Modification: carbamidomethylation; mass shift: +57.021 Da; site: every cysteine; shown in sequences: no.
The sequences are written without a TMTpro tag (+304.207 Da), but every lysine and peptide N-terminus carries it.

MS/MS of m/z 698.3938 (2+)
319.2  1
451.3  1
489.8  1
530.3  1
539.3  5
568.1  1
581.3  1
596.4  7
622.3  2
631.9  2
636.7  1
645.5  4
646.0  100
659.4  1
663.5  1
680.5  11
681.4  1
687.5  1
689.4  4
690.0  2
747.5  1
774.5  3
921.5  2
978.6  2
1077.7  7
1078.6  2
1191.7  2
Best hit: GIALDFGVNVS
Conf.: 90%
Mods: only the fixed ones; Molecular formula: C57[13C]7H103N13[15N]2O19; Mass error: +0.0 ppm; Explained intensity: 13%; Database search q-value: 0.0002
Peak identities:
* 319.2 = y3
* 622.3 = y6
* 774.5 = b5
* 978.6 = b7
* 1077.7 = b8
* 1191.7 = b9
* 689.4 = precursor-H2O 2+
* 1078.6 = b8 isotope

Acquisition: The biological material was derived from Streptomyces formicae. The sample: material: whole-cell biomass; medium: SFM agar; time: 5 days growth. The protein sample was treated with trypsin for digestion. Mass spectrometer: Orbitrap Eclipse. Fragmentation method: CID. Fragments were measured at unit resolution, so match them within 0.5 m/z.